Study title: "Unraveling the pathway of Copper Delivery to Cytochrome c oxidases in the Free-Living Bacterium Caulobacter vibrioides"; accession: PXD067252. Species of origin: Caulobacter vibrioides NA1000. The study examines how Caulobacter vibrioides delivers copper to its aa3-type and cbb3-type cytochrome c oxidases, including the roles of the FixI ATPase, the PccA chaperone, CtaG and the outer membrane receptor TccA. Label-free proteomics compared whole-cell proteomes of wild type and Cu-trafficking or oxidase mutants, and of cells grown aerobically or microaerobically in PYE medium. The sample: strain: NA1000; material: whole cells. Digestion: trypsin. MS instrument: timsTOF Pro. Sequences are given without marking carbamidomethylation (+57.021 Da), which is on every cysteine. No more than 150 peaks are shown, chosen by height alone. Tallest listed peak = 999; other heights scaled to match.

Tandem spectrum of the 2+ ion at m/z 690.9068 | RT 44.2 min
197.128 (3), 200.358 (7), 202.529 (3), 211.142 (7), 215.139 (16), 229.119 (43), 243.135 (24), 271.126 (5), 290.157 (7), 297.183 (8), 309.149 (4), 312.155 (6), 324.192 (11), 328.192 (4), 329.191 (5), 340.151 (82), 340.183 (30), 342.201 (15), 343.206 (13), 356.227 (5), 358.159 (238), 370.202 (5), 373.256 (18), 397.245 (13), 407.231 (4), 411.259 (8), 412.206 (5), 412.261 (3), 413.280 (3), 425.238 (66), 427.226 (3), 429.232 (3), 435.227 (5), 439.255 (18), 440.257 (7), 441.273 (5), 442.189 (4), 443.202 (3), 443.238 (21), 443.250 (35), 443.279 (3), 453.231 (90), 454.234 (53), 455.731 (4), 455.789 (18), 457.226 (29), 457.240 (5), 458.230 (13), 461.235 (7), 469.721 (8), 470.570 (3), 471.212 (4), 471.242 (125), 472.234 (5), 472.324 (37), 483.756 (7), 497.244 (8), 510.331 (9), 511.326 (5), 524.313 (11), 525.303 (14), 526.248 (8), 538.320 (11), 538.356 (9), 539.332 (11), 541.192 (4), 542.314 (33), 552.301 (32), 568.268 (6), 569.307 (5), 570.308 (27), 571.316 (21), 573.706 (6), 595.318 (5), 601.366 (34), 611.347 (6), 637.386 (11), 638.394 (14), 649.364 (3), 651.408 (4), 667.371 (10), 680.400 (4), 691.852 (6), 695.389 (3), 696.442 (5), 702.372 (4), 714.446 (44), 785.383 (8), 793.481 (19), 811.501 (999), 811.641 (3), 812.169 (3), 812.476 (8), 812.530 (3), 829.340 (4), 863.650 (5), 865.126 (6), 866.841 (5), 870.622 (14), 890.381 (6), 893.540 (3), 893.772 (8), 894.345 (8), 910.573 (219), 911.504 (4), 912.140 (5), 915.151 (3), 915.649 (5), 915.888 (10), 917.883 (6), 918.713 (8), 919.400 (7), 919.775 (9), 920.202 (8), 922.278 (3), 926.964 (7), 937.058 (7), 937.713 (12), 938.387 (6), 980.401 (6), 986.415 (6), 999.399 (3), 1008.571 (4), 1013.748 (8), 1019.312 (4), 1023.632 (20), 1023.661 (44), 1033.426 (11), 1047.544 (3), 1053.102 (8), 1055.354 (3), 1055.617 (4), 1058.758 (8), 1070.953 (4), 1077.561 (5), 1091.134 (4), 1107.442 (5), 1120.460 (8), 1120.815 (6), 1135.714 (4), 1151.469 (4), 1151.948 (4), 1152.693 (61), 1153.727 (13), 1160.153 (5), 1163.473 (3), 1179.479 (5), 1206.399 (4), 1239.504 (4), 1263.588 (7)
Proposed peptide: EVEIVPLEVVVR
Match confidence: confident, 99%
Mods: none | Intensity explained: 75% | Bond coverage: 8 of 11 | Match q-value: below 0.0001 | Protein match: Phosphoribosylaminoimidazole-succinocarboxamide synthase 1 (purC1, Q9A5F9) | Protein positions: 84-95 | Taxon: Caulobacter vibrioides | Measured neutral mass: 1379.799 Da
Identified fragments: int. VP = 197.128; int. PL = 211.142; int. EI-CO = 215.139; b2 = 229.119; int. EI = 243.135; int. VEI-H2O = 324.192; b3-H2O = 340.151; int. PLE = 340.183; int. VEI = 342.201; y3-NH3 = 356.227; b3 = 358.159; y3 = 373.256; y7-H2O++ = 397.245; int. EIVP = 439.255; int. EIVP isotope = 440.257; int. VEIV = 441.273; a4 = 443.250; b4-H2O = 453.231; b4-H2O isotope = 454.234; y8++ = 455.789; b4 = 471.242; y4 = 472.324; int. PLEVV = 538.320; a5 = 542.314; b5-H2O = 552.301; b5 = 570.308; y5 = 601.366; int. PLEVVV = 637.386; b6-H2O = 649.364; b6 = 667.371; y6-H2O = 696.442; y6 = 714.446; y7-H2O = 793.481; y7 = 811.501; y8-NH3 = 893.540; y8 = 910.573; b9 = 1008.571; y9 = 1023.661; y10 = 1152.693